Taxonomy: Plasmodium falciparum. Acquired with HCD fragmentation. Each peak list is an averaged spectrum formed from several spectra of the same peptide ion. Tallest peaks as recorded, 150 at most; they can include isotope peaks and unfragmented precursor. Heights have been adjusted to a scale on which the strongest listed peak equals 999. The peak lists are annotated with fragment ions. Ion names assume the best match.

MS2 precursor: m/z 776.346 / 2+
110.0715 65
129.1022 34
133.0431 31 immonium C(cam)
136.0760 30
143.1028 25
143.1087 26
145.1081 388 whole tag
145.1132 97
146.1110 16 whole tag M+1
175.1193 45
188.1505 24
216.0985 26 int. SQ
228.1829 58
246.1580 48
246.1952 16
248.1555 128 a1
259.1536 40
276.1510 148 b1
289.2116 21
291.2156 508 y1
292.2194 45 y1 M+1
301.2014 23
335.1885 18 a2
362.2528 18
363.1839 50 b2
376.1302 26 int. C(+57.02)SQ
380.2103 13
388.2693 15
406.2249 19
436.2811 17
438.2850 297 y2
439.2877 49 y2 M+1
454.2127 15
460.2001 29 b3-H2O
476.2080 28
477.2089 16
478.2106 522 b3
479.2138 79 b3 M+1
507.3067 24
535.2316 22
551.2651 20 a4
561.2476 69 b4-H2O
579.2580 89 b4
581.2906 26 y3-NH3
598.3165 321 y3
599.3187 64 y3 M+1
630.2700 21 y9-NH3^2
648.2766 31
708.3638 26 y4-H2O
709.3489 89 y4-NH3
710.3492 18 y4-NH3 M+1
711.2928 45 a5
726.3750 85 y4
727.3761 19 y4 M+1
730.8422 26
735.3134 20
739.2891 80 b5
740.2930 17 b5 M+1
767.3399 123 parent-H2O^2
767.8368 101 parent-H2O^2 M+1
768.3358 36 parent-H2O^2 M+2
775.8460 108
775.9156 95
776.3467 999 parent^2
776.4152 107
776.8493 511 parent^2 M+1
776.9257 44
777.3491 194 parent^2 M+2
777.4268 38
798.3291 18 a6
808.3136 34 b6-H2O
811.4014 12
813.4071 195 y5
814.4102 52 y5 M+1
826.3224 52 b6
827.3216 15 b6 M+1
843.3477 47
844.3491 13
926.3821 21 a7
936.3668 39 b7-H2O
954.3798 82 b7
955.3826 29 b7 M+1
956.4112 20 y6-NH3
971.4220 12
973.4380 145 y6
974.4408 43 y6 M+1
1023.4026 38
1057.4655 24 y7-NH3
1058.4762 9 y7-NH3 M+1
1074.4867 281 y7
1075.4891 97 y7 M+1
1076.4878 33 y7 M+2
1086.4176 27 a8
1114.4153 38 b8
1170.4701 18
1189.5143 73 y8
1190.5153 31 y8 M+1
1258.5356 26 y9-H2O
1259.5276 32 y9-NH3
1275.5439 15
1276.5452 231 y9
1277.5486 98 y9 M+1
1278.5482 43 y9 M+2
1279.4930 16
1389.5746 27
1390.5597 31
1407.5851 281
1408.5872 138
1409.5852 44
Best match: (+144.10)-MSDTC(+57.02)SQC(+57.02)FK(+144.10) [99%]
Chemical formula: C57[13C]6H102N16[15N]2O21S3 | Calculated monoisotopic mass: 1550.6771 Da | Share of listed intensity explained: 79% | Bonds covered: 9 of 9 | Stretches of unproven order: none